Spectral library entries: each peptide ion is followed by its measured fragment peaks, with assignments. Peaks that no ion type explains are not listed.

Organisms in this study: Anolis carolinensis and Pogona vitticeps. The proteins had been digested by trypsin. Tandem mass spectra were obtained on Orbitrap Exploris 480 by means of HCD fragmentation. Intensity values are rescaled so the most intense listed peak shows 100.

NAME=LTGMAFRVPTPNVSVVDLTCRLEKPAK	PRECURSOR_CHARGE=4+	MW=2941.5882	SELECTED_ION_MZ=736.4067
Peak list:
120.08,14 "Imm-F"
129.10,85 "y1-H2O"
130.09,12 "y1-NH3"
147.11,26 "y1"
159.11,12 "internal VS-CO"
187.11,12 "internal VS"
187.14,51 "a2"
197.13,16 "b2-H2O"
201.12,9 "y2-NH3"
212.10,27 "internal PN"
215.14,44 "b2"
218.15,12 "y2"
254.15,26 "b3-H2O"
272.16,12 "b3"
315.20,57 "y3"
443.30,16 "y4"
579.84,21 "y10²⁺"
623.68,23 "y17³⁺"
686.89,13 "y12²⁺"
687.38,14 "y12²⁺ iso1"
777.41,10 "b7"
779.93,45 "y14²⁺"
823.79,21 "y22³⁺"
829.47,21 "y15²⁺"
847.47,38 "y23³⁺"
876.47,15 "b8"
877.99,8 "y16-NH3²⁺"
884.46,9 "b17-NH3²⁺"
910.16,100 "y25³⁺"
935.02,28 "y17²⁺"
943.85,45 "y26³⁺"
1028.55,9 "y9-NH3"
1074.58,21 "b10"
1273.69,11 "y11"
1372.74,12 "y12"
Confidence: confident